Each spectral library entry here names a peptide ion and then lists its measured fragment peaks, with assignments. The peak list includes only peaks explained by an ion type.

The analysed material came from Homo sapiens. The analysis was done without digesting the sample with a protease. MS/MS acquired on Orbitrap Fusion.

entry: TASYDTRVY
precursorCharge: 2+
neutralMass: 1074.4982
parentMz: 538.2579
Mass         rel_int      Annotation
======================================
136.076      841          Imm-Y
145.097      4304         a2
159.076      160          internal AS
173.092      2206         b2
182.081      213          y1
217.082      204          internal DT
223.108      1554         internal SY-CO
242.114      273          b3-H2O
251.103      310          internal SY
258.156      314          internal TR
260.124      396          b3
279.098      118          internal YD
281.149      154          y2
357.225      149          internal TRV
366.129      231          internal SYD
373.184      206          internal DTR
437.251      193          y3
536.245      140          internal YDTR
635.315      279          y5-H2O
653.326      4274         y5
795.362      109          b7
816.389      2491         y6
885.411      477          y7-H2O
903.421      9999         y7
974.458      1112         y8
Probability: 0.99

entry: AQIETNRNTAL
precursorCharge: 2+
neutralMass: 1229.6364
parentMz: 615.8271
Mass         rel_int      Annotation
======================================
132.102      134          y1
172.108      146          a2
183.077      2168         b2-NH3
200.103      5497         b2
203.139      212          y2
313.187      489          b3
571.301      397          y10-H2O++
574.332      192          y5
688.378      830          y6
772.395      277          y7-NH3
789.422      3559         y7
813.415      140          b7
900.456      1649         y8-H2O
901.440      420          y8-NH3
918.465      7997         y8
927.470      334          b8
1000.516     607          a9
1013.544     500          y9-H2O
1014.523     602          y9-NH3
1028.509     482          b9
1031.548     9999         y9
1099.543     235          b10
1142.580     853          y10-NH3
Probability: 0.99